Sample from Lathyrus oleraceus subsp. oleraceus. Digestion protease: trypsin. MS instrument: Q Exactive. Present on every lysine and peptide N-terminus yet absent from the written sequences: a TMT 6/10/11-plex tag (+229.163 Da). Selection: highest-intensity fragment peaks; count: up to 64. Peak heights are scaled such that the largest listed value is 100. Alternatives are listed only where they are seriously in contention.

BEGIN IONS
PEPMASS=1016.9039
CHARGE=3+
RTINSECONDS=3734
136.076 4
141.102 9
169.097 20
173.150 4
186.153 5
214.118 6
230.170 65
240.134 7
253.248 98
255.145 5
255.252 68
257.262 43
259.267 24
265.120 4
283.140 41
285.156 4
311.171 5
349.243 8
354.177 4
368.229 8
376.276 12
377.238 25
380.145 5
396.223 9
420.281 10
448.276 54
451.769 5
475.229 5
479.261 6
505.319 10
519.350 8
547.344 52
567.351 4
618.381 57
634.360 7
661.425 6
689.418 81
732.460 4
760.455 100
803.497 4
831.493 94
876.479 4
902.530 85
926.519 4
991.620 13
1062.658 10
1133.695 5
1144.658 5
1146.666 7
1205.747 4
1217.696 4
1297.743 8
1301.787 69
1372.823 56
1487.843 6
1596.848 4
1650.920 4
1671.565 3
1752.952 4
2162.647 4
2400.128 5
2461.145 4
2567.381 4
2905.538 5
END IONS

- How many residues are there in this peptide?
  Its length is 24 residues.

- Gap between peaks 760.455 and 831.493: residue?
  The distance between the peaks is 71.038, which fits the residue mass of alanine (A), 71.037.

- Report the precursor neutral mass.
  M = (m/z − 1.00728) × 3 = 3047.690 Da.

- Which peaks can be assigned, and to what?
  y1 +K = 376.28; y2 +E = 505.32; y3 +E = 634.36; y4 +K = 991.62; y5 +A = 1062.66; y6 +A = 1133.70; y6^2+ = 567.35; y8 +PA = 1301.79; y9 +A = 1372.82; y10 +D = 1487.84; y11 +Y = 1650.92; y12^2+ +T = 876.48; b1 +F = 377.24; b2 +A = 448.28; b3 +V = 547.34; b4 +A = 618.38; b5 +A = 689.42; b6 +A = 760.46; b7 +A = 831.49; b8 +A = 902.53; b12 = 1297.74; a1 = 349.24; a2 = 420.28; a3 = 519.35; a5 = 661.43; a6 = 732.46; a7 = 803.50; int AP-CO = 141.10; int AP = 169.10; int AAA = 214.12; int AAP = 240.13; int TY = 265.12; int PAN = 283.14; int AAAA = 285.16; int AAAP = 311.17; int APAN = 354.18; int TYD = 380.15; int PANI = 396.22; Imm-Y = 136.08; whole tag = 230.17

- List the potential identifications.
  FAVAAAAAPANITYDAPAAAKEEK, 0.99

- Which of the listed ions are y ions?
  y1, y2, y3, y4, y5, y6, y8, y9, y10, y11 and y12.

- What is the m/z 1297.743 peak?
  The peak at m/z 1297.743 belongs to b12, i.e. the first 12 residues (FAVAAAAAPANI), charge 1+.

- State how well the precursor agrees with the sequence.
  We calculate m/z 1016.9040, so the error is 0.0 ppm.